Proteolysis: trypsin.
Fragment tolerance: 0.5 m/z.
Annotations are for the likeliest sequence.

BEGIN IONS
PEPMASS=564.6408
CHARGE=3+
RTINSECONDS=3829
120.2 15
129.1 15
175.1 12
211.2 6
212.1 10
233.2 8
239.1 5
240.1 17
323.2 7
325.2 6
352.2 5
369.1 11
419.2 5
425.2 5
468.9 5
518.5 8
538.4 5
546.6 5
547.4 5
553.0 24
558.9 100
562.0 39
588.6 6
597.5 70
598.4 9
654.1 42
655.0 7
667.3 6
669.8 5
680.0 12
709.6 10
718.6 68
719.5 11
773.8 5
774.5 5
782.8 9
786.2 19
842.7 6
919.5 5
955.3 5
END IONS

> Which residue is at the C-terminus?
Arginine, symbol R.

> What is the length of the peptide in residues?
Residue count: 14.

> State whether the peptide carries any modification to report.
No modifications to list.

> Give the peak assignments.
- 175.1: y1
- 538.4: y4
- 667.3: y5
- 468.9: y7++
- 518.5: y8++
- 562.0: y9++
- 597.5: y10++
- 654.1: y11++
- 718.6: y12++
- 782.8: y13++
- 129.1: b2++
- 919.5: y7-NH3
- 709.6: y12-H2O++
- 239.1: b2-H2O
- 240.1: b2-NH3
- 369.1: b3-NH3 or y9-H2O+++
- 558.9: prec-H2O+++

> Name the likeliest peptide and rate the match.
1. QQELASVLREYLSR - 99%

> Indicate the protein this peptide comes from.
Pre-B-cell leukemia transcription factor-interacting protein 1 (Pbxip1, Q3TVI8), residues 608 to 621.

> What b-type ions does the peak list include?
b2.

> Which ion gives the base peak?
The ion at m/z 558.9 is prec-H2O+++, corresponding to the whole peptide after loss of water.